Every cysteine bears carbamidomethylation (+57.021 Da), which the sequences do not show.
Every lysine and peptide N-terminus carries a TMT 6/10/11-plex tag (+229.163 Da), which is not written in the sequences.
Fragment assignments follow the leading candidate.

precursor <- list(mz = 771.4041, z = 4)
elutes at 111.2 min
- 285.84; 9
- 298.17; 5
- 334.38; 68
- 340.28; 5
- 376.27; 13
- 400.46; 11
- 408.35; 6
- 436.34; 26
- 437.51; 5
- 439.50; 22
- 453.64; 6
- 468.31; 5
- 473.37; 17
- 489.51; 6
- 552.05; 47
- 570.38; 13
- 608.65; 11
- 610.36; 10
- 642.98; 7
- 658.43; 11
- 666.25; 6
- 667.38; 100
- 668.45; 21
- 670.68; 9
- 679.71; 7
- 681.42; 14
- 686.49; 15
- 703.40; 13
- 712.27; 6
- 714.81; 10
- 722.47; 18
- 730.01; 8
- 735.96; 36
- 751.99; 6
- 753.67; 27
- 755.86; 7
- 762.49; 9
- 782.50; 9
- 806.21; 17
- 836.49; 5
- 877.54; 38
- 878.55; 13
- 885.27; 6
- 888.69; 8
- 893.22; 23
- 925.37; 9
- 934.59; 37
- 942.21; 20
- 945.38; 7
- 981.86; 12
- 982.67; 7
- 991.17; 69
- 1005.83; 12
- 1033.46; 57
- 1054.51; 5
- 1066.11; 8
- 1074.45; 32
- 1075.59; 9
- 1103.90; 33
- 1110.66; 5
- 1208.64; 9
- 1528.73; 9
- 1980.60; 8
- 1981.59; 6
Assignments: y1 376.27, y2 473.37, y3 570.38, y3++ 285.84, y4 667.38, y4++ 334.38, y6 877.54, y6++ 439.50, y9++ 552.05, y10++ 608.65, b4 610.36, b5 681.42, b6 782.50, b12 1528.73, b15++ 934.59, b16++ 991.17, b19++ 1103.90, y5-H2O 762.49, b12-H2O++ 755.86, b15-H3PO4++ 885.27, b16-H3PO4++ 942.21, b16-H2O++ 981.86, b19-H3PO4++ 1054.51, b15-H2O++ or y16-H3PO4++ 925.37, y4 iso1 668.45, y6 iso1 878.55
What it could be:
1. GIPLATGDT(ph)S(ph)PEPELLPGAPLPPPK (0.75)
2. GIPLAT(ph)GDTS(ph)PEPELLPGAPLPPPK (0.20)
These differ only in where the modification sits.
Organism: Homo sapiens
Measured neutral mass: 3081.587 Da

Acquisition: Taxon: Homo sapiens. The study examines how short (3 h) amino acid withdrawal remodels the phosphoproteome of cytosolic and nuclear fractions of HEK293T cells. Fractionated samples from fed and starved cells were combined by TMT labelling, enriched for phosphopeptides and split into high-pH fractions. Experimental condition: strain: HEK293T; material: cells; extract: phosphopeptide enrichment (Fe-NTA); fraction: 5. Protease: trypsin. Run on Orbitrap Fusion Lumos, fragmented with CID. MS2 resolution: low (0.5 m/z tolerance).